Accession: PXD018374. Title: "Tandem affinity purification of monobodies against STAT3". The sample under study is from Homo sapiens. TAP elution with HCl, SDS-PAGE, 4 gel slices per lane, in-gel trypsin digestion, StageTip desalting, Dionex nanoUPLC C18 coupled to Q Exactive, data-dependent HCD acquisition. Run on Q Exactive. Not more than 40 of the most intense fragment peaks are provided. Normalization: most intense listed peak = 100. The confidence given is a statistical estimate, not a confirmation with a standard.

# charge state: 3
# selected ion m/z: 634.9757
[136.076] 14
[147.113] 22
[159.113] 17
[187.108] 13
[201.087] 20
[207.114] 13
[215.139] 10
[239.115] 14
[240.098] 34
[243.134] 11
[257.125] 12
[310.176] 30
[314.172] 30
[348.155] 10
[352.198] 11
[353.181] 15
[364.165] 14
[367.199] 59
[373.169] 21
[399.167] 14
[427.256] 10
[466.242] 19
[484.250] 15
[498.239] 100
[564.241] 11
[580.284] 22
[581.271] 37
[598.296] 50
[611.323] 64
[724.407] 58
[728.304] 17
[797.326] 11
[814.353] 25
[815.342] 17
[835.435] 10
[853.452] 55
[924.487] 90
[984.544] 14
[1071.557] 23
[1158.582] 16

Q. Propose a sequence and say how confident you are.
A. QQLNNM[Oxidation]SFAEIIMGYK
Match probability: 99%
Lower-ranked matches: none close

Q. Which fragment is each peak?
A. imm Y (136.08) | y1 (147.11) | int(AE) (201.09) | int(EI-CO) (215.14) | b2-H2O (239.12) | b2-NH3 (240.10) | int(EI) (243.13) | b2 (257.13) | y2 (310.18) | int(AEI) (314.17) | int(FAE) (348.16) | b3-H2O (352.20) | b3-NH3 (353.18) | y3 (367.20) | int(AEII) (427.26) | b4-H2O (466.24) | b4 (484.25) | y4 (498.24) | b5-H2O (580.28) | b5-NH3 (581.27) | b5 (598.30) | y5 (611.32) | y6 (724.41) | b6-NH3 (728.30) | b7-H2O (814.35) | b7-NH3 (815.34) | y7-H2O (835.44) | y7 (853.45) | y8 (924.49) | y9 (1071.56) | y10 (1158.58)

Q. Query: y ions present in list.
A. y1, y2, y3, y4, y5, y6, y7, y8, y9 and y10.

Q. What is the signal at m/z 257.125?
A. The peak at m/z 257.125 is b2: the first 2 residues (QQ), charge 1+.